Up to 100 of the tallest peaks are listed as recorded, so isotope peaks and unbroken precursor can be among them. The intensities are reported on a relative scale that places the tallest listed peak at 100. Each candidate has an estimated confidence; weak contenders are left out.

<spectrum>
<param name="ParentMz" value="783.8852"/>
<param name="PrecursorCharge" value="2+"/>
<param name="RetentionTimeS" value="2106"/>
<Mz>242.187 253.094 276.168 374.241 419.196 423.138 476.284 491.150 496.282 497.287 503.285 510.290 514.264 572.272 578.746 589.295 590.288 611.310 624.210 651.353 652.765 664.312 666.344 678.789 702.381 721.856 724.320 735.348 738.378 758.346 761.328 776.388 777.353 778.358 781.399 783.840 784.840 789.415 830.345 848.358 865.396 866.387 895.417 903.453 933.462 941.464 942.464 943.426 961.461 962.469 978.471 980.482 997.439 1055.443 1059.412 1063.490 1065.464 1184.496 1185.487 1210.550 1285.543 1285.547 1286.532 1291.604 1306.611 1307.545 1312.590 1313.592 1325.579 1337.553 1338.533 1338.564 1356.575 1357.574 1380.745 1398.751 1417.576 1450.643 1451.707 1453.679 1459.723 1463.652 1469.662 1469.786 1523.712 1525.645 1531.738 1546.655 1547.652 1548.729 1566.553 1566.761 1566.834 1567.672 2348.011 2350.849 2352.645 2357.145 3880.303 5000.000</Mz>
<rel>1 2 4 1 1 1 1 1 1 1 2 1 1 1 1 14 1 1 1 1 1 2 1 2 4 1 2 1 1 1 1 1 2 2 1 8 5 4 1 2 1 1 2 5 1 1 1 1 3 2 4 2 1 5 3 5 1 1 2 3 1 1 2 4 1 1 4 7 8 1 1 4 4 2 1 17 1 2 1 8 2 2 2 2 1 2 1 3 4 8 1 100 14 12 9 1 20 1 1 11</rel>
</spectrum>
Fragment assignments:
276.17,y2 +TR
589.30,y5 +PTD
702.38,y6 +L
789.42,y7 +S
903.45,y8 +N
1063.49,y9 +C(cam)
1210.55,y10 +F
1325.58,y11 +D
1453.68,y12 +K
242.19,b2 +LK
664.31,b5 +DFC(cam)
865.40,b7 +NS
978.47,b8 +L
1291.60,b11 +PTD
572.27,y5-NH3
761.33,b6-NH3
848.36,b7-NH3
961.46,b8-NH3
1566.76,prec
423.14,int(DFC(cam))
962.47,b8-NH3 isotope
Candidates:
  LKDFC(cam)NSLPTDTR (0.99)
Calculated mass: 1565.7508 Da
Matched intensity: 46%
Backbone bonds with an ion: 9 of 12
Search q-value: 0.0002
Order taken from the database: P9-D11, T12-R13
Likely co-fragmented peptide: VIATEC(cam)DNYENLK, charge 2, m/z 784.87; its peaks: y3 374.24, y4 503.29, y5 666.34, y7 895.42, y8 1055.44, y9 1184.50, y10 1285.54, y11 1356.58, y12 1469.66

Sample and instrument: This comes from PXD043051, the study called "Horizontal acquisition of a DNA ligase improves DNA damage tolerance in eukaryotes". The sample material stems from Adineta vaga. Recorded for this sample: material: whole animal soluble protein extract. The peptides come from proteins digested with trypsin. Instrument = timsTOF Pro.